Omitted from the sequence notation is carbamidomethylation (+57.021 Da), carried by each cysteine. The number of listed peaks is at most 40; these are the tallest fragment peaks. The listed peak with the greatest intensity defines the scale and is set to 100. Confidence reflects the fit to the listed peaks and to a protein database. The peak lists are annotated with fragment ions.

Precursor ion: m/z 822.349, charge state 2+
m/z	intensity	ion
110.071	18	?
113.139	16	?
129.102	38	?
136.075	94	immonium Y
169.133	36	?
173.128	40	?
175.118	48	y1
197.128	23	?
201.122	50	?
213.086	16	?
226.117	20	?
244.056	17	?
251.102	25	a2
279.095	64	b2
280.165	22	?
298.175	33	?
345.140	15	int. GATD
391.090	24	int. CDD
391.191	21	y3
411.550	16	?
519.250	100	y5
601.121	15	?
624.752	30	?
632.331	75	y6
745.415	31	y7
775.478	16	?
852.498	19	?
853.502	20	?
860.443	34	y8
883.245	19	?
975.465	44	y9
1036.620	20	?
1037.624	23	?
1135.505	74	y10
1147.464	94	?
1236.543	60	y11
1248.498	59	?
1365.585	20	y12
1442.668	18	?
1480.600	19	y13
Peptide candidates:
* YDETCDDILGATDR 99%
Molecular formula: C66H102N18O29S | Monoisotopic mass: 1642.6781 Da | Cleavages seen: 11 of 13 | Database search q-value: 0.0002 | Protein match: Talin-2-like (LOC116304195, A0A6P8IU60) | Residues: 820-833

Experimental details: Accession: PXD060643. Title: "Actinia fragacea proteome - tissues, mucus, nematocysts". The sample originates from Actinia fragacea. Enzyme used for proteolysis: trypsin. Acquisition was done on Q Exactive HF.